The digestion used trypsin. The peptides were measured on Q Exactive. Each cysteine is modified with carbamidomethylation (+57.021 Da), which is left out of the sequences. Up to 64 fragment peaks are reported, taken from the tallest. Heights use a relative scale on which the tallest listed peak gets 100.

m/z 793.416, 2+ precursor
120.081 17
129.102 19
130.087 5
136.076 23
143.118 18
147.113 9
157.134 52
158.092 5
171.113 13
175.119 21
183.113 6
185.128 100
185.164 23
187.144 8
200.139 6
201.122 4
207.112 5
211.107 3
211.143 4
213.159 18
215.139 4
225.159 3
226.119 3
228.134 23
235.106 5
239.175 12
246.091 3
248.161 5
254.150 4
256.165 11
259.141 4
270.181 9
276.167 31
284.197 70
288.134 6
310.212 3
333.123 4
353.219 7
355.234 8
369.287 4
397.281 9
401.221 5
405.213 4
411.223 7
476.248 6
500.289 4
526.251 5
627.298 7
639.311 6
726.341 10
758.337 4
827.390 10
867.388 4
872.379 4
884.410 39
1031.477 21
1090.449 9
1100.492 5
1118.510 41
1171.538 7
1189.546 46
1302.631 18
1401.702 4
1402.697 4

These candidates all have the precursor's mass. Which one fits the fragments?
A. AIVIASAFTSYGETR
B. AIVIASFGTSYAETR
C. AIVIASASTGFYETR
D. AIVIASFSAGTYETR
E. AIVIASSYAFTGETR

Choice B, AIVIASFGTSYAETR.

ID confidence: firm, 99%
Fragment assignments:
- b2, 185.128
- b3, 284.197
- a2, 157.134
- y11, 1189.546
- y10, 1118.510
- y8, 884.410
- y2, 276.167
- immonium Y, 136.076
- IV-28 internal, 185.164
- y1, 175.119
- y9, 1031.477
- IV internal, 213.159
- y12, 1302.631
- immonium F, 120.081
- y7, 827.390
- y6, 726.341
- b4, 397.281
- y11-18, 1171.538
- y5, 639.311
- y4, 476.248
- y10-18, 1100.492
- SF-28 internal, 207.112
- SF internal, 235.106
- y1-17, 158.092
- y8-17, 867.388
- y13 13C, 1402.697
- y2-17, 259.141
- y3, 405.213
- y13, 1401.702
- a4, 369.287